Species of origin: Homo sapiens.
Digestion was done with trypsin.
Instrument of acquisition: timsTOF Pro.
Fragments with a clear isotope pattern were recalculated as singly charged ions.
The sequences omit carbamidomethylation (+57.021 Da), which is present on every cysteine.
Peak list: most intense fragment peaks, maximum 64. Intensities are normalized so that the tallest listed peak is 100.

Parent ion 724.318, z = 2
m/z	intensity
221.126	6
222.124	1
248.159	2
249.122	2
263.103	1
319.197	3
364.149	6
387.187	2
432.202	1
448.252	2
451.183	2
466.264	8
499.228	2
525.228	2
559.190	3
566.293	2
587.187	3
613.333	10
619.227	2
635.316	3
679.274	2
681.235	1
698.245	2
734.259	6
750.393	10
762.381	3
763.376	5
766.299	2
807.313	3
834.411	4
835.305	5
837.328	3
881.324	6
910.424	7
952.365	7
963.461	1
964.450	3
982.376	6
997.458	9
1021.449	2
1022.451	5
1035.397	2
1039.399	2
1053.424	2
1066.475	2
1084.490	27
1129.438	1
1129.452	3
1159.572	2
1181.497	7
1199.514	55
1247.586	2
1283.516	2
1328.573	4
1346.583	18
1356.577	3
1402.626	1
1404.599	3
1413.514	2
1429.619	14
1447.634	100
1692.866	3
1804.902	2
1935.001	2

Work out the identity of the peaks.
248.16 -> y2 +TK, 319.20 -> y3 +A, 466.26 -> y4 +F, 613.33 -> y5 +F, 750.39 -> y6 +H, 910.42 -> y7 +C, 997.46 -> y8 +S, 499.23 -> y8 2+, 1084.49 -> y9 +S, 1199.51 -> y10 +D, 1346.58 -> y11 +F, 249.12 -> b2 +TF, 364.15 -> b3 +D, 451.18 -> b4 +S, 698.25 -> b6 +SC, 835.31 -> b7 +H, 982.38 -> b8 +F, 1129.44 -> b9 +F, 448.25 -> y4-H2O, 1066.48 -> y9-H2O, 1181.50 -> y10-H2O, 1328.57 -> y11-H2O, 1283.52 -> b11-H2O, 221.13 -> a2, 807.31 -> a7, 1447.63 -> prec, 263.10 -> int(FD), 432.20 -> int(HFF)

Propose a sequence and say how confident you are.
1. TFDSSCHFFATK: secure, 99%